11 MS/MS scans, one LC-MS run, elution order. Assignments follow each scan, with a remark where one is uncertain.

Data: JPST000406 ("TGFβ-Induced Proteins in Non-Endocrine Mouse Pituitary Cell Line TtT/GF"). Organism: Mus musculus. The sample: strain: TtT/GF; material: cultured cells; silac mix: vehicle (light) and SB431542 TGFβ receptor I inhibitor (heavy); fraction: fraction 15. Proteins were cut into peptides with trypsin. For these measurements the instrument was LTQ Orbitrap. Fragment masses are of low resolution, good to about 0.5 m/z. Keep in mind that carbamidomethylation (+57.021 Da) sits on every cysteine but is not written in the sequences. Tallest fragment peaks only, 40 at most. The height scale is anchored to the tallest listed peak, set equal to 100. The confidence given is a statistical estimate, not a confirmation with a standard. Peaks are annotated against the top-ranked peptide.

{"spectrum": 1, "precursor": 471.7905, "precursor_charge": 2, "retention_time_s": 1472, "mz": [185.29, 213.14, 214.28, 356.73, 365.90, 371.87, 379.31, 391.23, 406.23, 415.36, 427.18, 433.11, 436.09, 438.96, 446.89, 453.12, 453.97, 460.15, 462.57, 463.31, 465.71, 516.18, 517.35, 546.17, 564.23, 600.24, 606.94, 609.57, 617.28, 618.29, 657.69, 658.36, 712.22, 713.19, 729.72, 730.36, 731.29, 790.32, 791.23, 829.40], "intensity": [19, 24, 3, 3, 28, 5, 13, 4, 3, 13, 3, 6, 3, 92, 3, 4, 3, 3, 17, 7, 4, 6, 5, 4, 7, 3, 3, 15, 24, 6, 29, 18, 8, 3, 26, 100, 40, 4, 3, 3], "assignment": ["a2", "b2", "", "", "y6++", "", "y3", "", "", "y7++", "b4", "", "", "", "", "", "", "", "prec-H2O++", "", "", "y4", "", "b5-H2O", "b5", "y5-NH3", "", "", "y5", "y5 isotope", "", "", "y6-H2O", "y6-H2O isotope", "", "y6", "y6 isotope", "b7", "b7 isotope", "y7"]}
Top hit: LVLTHPEK[Label:13C(6)]
Certainty: 0.99
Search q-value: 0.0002
Precursor neutral mass: 941.566 Da

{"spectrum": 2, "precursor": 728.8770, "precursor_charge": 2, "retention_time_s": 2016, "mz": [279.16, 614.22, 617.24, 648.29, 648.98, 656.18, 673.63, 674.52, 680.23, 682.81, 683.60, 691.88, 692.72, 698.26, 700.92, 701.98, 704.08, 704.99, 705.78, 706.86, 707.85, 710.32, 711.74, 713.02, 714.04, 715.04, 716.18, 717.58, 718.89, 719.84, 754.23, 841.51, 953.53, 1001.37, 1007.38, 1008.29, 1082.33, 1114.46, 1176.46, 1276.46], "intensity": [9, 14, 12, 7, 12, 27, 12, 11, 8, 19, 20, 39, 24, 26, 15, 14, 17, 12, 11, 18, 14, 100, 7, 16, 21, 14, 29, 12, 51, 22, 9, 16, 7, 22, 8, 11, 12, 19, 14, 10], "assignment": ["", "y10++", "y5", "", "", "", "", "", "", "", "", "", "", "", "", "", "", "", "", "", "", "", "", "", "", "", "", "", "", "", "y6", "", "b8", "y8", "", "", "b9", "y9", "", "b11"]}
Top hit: TQILCSHLEGHR[Label:13C(6)]
Certainty: 0.90
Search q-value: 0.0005
Precursor neutral mass: 1455.739 Da

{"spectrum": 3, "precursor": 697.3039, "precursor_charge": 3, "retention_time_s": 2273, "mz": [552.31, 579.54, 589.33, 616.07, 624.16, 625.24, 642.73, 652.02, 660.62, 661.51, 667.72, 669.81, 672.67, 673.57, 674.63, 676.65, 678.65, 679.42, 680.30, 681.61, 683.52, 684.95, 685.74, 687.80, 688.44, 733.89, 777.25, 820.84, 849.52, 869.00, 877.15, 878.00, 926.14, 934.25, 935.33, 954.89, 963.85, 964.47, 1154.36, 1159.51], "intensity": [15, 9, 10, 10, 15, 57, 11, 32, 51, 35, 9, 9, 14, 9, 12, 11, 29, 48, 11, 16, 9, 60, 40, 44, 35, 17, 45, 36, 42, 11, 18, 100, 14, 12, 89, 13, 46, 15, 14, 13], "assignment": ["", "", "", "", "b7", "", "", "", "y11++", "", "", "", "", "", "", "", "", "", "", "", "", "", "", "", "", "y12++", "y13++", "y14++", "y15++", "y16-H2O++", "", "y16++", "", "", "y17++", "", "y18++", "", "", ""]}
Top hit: YGDGGSSFQSTTGHCVHMR[Label:13C(6)]
Certainty: 0.99
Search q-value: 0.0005
Precursor neutral mass: 2088.890 Da

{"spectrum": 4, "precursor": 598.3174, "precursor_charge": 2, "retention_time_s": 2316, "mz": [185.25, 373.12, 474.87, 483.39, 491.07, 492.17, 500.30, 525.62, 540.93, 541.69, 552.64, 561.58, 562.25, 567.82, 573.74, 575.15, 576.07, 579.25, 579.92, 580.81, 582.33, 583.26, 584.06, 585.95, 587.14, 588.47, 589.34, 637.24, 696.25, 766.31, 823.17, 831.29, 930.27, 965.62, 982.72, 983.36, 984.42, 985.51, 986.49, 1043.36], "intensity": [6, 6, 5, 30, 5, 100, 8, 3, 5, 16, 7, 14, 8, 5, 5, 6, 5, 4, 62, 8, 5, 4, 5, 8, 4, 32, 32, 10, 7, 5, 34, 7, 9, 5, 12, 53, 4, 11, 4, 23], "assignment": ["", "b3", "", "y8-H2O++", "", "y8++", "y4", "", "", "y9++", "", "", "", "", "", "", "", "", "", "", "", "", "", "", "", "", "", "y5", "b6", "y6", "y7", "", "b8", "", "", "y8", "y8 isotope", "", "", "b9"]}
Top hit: LVCGEHSFIK[Label:13C(6)]
Certainty: 0.99
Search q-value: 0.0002
Precursor neutral mass: 1194.620 Da

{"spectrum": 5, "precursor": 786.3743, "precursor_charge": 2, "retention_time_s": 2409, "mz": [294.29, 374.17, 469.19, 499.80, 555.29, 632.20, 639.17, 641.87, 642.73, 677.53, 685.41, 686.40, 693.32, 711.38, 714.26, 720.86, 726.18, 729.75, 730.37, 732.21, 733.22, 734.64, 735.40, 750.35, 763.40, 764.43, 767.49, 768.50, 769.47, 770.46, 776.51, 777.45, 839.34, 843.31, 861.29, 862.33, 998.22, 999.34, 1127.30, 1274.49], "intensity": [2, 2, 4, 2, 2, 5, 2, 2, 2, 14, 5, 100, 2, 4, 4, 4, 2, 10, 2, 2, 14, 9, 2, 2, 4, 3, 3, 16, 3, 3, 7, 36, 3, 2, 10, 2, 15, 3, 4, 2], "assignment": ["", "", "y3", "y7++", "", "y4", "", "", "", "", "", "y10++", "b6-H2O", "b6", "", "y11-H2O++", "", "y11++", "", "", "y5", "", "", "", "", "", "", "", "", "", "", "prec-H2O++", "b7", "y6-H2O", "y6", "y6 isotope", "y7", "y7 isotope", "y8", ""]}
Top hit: ISPFEHQTYCQR[Label:13C(6)]
Certainty: 0.99
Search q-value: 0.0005
Precursor neutral mass: 1570.734 Da

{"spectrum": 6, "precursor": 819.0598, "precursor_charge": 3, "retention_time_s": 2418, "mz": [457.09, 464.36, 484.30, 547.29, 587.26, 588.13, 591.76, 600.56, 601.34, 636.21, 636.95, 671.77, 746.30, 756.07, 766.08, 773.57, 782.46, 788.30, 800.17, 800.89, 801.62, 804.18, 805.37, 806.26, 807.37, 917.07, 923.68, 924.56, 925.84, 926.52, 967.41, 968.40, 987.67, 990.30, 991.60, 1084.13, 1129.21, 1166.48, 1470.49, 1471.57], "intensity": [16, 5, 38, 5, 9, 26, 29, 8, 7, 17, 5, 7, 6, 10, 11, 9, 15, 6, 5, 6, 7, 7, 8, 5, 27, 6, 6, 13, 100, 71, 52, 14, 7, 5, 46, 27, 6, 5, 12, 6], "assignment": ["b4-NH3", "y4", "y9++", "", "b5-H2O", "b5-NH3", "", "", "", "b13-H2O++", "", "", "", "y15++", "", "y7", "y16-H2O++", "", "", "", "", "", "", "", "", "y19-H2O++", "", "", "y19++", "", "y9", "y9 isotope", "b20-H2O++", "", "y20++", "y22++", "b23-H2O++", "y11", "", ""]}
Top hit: QCGQMPATATTAAAQPPTAHGPER[Label:13C(6)]
Certainty: 0.90
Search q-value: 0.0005
Precursor neutral mass: 2454.158 Da

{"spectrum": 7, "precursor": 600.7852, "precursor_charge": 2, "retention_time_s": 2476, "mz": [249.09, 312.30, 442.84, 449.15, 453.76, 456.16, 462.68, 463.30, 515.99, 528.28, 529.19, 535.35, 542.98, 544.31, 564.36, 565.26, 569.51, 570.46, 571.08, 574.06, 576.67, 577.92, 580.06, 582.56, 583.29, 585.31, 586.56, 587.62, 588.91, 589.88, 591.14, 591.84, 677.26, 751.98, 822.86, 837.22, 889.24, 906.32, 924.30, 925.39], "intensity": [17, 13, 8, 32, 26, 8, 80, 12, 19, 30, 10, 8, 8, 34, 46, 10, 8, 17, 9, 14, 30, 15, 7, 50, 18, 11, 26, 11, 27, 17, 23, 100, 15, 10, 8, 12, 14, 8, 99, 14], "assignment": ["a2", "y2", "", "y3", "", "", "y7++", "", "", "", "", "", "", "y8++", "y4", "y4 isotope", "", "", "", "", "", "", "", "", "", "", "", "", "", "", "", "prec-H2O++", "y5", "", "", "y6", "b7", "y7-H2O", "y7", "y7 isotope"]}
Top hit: LYSCLDHMR[Label:13C(6)]
Certainty: 0.99
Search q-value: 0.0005
Precursor neutral mass: 1199.556 Da

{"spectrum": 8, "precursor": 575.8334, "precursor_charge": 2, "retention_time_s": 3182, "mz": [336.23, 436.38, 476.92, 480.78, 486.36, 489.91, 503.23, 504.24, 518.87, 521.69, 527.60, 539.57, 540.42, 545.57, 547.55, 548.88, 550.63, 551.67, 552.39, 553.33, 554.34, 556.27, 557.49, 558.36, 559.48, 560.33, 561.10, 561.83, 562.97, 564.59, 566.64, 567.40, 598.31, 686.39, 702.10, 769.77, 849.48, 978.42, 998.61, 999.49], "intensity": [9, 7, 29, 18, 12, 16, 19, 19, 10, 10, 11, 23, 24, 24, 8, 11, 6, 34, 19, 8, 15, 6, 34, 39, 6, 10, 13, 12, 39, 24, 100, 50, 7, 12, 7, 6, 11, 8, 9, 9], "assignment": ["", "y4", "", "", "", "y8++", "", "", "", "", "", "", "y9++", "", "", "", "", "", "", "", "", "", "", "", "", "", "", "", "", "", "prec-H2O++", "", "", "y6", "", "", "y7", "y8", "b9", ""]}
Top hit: ATEYHLGLLK[Label:13C(6)]
Certainty: 0.99
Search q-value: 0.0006
Precursor neutral mass: 1149.652 Da

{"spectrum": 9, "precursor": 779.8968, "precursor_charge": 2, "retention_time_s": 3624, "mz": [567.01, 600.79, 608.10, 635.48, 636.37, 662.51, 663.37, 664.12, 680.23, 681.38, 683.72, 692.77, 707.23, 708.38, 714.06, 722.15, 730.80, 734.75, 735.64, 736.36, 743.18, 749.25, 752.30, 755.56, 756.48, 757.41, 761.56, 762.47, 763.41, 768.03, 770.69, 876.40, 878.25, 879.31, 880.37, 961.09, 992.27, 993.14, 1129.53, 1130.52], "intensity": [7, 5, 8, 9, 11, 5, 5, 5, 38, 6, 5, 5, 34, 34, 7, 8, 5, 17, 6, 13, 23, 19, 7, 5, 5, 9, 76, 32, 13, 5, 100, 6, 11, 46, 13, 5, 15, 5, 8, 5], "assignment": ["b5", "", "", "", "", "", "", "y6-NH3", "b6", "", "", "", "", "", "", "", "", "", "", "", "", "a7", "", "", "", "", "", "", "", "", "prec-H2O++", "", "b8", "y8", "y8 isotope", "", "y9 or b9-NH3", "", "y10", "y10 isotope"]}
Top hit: GQMLHIPTMENGPK[Label:13C(6)]
Certainty: 0.60
Precursor neutral mass: 1557.779 Da

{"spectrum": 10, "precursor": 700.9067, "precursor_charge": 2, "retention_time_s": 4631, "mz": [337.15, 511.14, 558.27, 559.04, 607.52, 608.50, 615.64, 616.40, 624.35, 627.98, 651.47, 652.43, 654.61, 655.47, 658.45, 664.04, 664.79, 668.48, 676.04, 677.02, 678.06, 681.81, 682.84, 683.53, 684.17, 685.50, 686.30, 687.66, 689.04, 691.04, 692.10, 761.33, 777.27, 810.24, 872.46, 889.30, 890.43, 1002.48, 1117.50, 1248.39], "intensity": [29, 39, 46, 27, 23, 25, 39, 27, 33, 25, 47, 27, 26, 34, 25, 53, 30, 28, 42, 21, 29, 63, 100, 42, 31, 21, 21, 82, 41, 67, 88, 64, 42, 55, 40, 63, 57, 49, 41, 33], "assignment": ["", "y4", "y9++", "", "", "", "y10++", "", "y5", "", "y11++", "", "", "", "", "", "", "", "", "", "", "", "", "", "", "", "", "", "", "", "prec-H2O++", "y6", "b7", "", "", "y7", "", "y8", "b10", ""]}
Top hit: VADLLQHINLMK[Label:13C(6)]
Certainty: 0.99
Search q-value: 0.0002
Precursor neutral mass: 1399.799 Da

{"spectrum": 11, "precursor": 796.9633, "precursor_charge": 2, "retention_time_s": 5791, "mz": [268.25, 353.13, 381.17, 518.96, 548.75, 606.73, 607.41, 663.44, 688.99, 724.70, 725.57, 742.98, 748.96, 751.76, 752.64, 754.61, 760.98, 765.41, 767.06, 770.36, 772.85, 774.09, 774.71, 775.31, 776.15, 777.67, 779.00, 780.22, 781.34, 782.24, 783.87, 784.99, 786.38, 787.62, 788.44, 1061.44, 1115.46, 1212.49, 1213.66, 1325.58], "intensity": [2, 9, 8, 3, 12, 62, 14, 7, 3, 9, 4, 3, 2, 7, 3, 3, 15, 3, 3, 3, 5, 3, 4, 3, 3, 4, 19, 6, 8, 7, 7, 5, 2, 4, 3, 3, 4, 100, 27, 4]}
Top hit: unidentified
Precursor neutral mass: 1591.912 Da